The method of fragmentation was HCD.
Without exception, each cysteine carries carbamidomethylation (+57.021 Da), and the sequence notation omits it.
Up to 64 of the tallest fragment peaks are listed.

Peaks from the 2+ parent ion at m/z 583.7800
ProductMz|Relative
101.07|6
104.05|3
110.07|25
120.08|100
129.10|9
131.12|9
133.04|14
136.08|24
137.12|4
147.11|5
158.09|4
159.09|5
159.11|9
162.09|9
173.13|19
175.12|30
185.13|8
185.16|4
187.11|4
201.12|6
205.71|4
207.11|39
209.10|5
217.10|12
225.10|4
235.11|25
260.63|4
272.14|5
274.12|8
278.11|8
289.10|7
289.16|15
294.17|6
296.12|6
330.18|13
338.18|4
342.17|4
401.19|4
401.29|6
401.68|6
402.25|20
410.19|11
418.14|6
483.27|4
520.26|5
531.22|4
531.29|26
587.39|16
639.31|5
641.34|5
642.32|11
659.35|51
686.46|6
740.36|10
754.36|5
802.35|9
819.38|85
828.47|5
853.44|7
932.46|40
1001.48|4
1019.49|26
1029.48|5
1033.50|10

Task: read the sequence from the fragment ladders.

With m/z 583.7800 and charge 2+, the precursor has a neutral mass of 1165.545 Da.

Reading from the C-terminal end, the y series starts at water plus a proton (19.018):
y1 175.12: +156.10 = R
y2 289.16: +114.04 = N
y3 402.25: +113.09 = L/I
y4 531.29: +129.04 = E
y5 659.35: +128.06 = Q
y6 819.38: +160.03 = C(+57.02)
y7 932.46: +113.08 = L/I
y8 1019.49: +87.03 = S
Taking the last y ion from MH+ leaves 147.06 = F

With a calculated mass of 1165.555 Da, FSLCQEINR is the matched peptide. These steps cannot tell L from I.

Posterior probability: 90%
Assigned peaks:
m/z 175.12: y1+
m/z 289.16: y2+
m/z 402.25: y3+
m/z 531.29: y4+
m/z 659.35: y5+
m/z 330.18: y5++
m/z 819.38: y6+
m/z 410.19: y6++
m/z 932.46: y7+
m/z 1019.49: y8+
m/z 235.11: b2+
m/z 158.09: y1-NH3+
m/z 272.14: y2-NH3+
m/z 641.34: y5-H2O+
m/z 642.32: y5-NH3+
m/z 802.35: y6-NH3+
m/z 401.19: y6-H2O++
m/z 401.68: y6-NH3++
m/z 1001.48: y8-H2O+
m/z 217.10: b2-H2O+
m/z 207.11: a2+
m/z 173.13: internal SL-CO
m/z 201.12: internal SL
m/z 274.12: internal LC
m/z 289.10: internal CQ
m/z 418.14: internal CQE
m/z 531.22: internal LCQE
m/z 101.07: Imm-Q
m/z 120.08: Imm-F
m/z 133.04: Imm-C(cam)